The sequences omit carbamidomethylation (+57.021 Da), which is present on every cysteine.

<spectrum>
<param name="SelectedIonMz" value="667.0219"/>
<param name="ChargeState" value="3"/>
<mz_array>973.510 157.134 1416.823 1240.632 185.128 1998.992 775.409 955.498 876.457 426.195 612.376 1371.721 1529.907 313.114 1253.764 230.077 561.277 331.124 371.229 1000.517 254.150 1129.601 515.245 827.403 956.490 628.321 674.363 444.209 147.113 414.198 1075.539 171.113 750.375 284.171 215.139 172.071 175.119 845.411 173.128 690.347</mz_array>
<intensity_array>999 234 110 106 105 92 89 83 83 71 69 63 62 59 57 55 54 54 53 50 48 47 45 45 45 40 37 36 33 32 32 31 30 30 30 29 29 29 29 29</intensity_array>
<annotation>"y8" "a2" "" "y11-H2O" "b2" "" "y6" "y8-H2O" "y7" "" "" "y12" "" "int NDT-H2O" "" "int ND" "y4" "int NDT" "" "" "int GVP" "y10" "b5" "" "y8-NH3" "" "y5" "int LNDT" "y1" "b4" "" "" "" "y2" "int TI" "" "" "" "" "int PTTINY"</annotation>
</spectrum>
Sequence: ALNDTIIT[+27.9949]GVPTTINYHK
Assignment confidence: fairly confident
Other possibilities: n/a
Modified residues: formylation on T8 | Formula: C89H143N23O29 | Theoretical neutral mass: 1998.0422 Da | Error: +0.8 ppm | Intensity explained: 74% | Bonds covered: 12 of 17 | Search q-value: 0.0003 | Observed mass: 1998.044 Da | Order not shown by the fragments: A1-L2, N3-D4, I7-T8, G9-V10, N15-Y16

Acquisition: Sample organism: Arabidopsis thaliana. Sample details: strain: Col-0; material: root; treatment: biotin 150 µM, 1 h; extract: streptavidin pull-down of biotinylated proteins. Enzymatic digestion was performed using trypsin. Spectra were acquired on Q Exactive HF. Multiply charged fragments may be listed at their singly charged m/z, since the data were charge-deconvoluted.